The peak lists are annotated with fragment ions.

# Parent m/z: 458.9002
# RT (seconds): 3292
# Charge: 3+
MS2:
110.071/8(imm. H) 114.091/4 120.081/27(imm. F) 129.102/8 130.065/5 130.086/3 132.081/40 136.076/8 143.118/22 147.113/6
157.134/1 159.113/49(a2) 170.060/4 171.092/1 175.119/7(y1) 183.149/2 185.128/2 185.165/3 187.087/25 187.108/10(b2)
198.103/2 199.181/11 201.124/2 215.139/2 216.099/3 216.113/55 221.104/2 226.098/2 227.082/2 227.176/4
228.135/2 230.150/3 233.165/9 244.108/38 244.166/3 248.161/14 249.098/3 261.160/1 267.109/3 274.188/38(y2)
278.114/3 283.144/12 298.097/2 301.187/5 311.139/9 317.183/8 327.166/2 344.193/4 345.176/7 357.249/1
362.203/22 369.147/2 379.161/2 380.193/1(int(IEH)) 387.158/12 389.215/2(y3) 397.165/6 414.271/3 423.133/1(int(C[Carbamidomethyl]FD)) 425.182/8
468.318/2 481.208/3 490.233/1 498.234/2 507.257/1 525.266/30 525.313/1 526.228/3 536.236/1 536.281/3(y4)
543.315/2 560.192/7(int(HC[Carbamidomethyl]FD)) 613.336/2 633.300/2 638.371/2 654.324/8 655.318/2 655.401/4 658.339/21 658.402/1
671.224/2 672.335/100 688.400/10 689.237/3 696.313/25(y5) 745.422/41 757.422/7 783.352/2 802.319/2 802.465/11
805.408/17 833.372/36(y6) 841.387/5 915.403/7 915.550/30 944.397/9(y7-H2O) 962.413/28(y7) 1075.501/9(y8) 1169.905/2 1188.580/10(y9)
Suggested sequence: SVLIEHC[Carbamidomethyl]FDVR (near certain)
Modifications: carbamidomethylation on C7
Share of listed intensity explained: 27%
Bond coverage: 9 of 10
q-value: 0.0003
Order not fixed by the main ion series: S1-V2
Another precursor seems to contribute: LFDEIGPK, 2+, precursor 459.75. Ions: 147.11 (y1), 244.17 (y2), 261.16 (b2), 301.19 (y3), 414.27 (y4), 543.32 (y5), 658.34 (y6), 805.41 (y7)

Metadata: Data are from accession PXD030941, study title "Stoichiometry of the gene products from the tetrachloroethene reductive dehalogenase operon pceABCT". The protein sample was treated with trypsin for digestion. Tandem mass spectra were obtained on Orbitrap Exploris 480.